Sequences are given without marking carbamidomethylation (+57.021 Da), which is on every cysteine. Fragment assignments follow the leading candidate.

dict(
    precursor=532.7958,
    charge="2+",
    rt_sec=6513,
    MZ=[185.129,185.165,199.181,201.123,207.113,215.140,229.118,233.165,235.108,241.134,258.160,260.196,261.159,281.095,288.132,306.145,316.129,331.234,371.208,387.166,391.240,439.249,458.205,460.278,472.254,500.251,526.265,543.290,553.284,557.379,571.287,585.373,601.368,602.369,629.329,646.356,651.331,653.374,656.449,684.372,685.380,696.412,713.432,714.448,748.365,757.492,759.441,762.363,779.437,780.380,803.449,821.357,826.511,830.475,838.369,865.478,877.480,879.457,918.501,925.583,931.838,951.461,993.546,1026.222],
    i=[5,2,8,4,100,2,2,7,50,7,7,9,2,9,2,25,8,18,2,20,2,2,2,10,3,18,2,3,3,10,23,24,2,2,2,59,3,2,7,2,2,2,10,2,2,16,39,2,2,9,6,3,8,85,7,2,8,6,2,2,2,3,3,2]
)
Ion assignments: 185.13 is int AI; 207.11 is a(2); 235.11 is b(2); 260.20 is y(2); 288.13 is b(3)-H2O; 306.15 is b(3); 316.13 is int WE; 331.23 is y(3); 371.21 is int AIW; 387.17 is int WEA; 460.28 is y(4); 500.25 is int AIWE; 629.33 is y(5)-NH3; 646.36 is y(5); 759.44 is y(6); 830.48 is y(7); 993.55 is y(8)
First choice: AYAIWEAIK (0.99)
Modified residues: none | Elemental formula: C52H77N11O13 | Mass error: +6.4 ppm | Bond coverage: 7 of 8 | Protein match: Bifunctional glutamate/proline--tRNA ligase (EPRS1, P07814) | Position in protein: 1053-1061 | Neutral mass: 1063.577 Da | Order not shown by the fragments: I8-K9

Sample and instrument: The origin of the sample is Homo sapiens. Experimental condition: run type: fraction series; material: cell lysate tryptic digest; method: 2D SCX-RP UHPLC-MS/MS, long gradients; fraction: SCX 20 mM salt step. Peptides were fragmented with HCD.